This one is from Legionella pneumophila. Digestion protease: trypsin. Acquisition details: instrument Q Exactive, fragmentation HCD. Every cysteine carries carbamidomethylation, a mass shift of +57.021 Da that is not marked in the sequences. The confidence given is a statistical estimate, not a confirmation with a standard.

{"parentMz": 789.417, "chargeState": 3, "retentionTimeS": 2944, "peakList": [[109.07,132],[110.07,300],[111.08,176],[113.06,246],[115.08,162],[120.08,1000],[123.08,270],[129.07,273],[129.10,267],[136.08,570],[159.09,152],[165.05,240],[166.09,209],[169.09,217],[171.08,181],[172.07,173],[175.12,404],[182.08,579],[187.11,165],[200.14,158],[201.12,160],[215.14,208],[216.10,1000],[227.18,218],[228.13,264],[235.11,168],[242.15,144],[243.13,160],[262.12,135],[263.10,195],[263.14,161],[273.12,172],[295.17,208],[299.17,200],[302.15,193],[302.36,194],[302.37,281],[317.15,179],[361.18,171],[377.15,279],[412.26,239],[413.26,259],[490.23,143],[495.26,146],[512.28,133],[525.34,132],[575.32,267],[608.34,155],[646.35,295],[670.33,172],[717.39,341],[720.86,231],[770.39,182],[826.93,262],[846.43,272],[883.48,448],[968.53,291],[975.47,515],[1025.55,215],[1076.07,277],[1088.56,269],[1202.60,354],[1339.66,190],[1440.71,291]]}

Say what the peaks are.
y1 +R = 175.12; y3 +AD = 361.18; y5 +TL = 575.32; y6 +A = 646.35; y7 +A = 717.39; y8 +E = 846.43; y9 +E = 975.47; y10 +I = 1088.56; y11 +N = 1202.60; y12 +H = 1339.66; y12++ = 670.33; y13 +T = 1440.71; y13++ = 720.86; y14++ +V = 770.39; y15++ +L = 826.93; y16++ +L = 883.48; y18++ +GI = 968.53; y19++ +N = 1025.55; y20++ +T = 1076.07; b2 +TN = 216.10; b3 +T = 317.15; y2-NH3 = 273.12; internal NG = 172.07; internal NI-CO = 200.14; internal VT = 201.12; internal TL = 215.14; internal IL = 227.18; internal NI = 228.13; internal IE = 243.13; Imm-H = 110.07

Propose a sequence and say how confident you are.
TNTNGILLVTHNIEEAATLADR
Estimated probability: 99%

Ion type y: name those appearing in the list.
y1, y3, y5, y6, y7, y8, y9, y10, y11, y12, y13, y14, y15, y16, y18, y19 and y20.